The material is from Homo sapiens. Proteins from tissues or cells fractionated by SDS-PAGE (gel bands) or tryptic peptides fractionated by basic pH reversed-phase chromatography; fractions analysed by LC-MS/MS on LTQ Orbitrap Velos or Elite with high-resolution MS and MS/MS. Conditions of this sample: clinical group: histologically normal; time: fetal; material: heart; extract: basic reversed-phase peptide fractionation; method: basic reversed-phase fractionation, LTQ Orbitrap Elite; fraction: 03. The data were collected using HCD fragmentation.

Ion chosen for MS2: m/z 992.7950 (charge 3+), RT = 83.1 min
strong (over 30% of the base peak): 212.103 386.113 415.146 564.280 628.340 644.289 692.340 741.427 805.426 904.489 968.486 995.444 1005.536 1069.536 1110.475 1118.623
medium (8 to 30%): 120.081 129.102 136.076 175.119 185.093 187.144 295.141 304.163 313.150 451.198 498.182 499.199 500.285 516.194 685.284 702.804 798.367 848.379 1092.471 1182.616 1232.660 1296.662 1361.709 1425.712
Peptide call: PSDDTKGFFDPNTEENLTYLQLM(ox)ER, 99%
Formula: C129H194N32O47S
Calculated monoisotopic mass: 2975.3495 Da
Precursor mass error: +4.6 ppm
Species: Homo sapiens
Measured neutral mass: 2975.363 Da
Residues the ladder does not order: P1-S2, G7-F8, P11-E14
Annotation: 120.081 imm(F) | 136.076 imm(Y) | 175.119 y1 | 185.093 b2 | 212.103 int PN | 295.141 int PNT-H2O | 304.163 y2 | 313.150 int PNT | 415.146 b4 | 451.198 y3 | 498.182 b5-H2O | 500.285 y4-CH4SO | 516.194 b5 | 564.280 y4 | 628.340 y5-CH4SO | 644.289 b6 | 685.284 int PNTEEN | 692.340 y5 | 702.804 b13-H2O²⁺ | 741.427 y6-CH4SO | 805.426 y6 | 848.379 b8 | 904.489 y7-CH4SO | 968.486 y7 | 995.444 b9 | 1005.536 y8-CH4SO | 1069.536 y8 | 1092.471 b10-H2O | 1110.475 b10 | 1118.623 y9-CH4SO | 1182.616 y9 | 1232.660 y10-CH4SO | 1296.662 y10 | 1361.709 y11-CH4SO | 1425.712 y11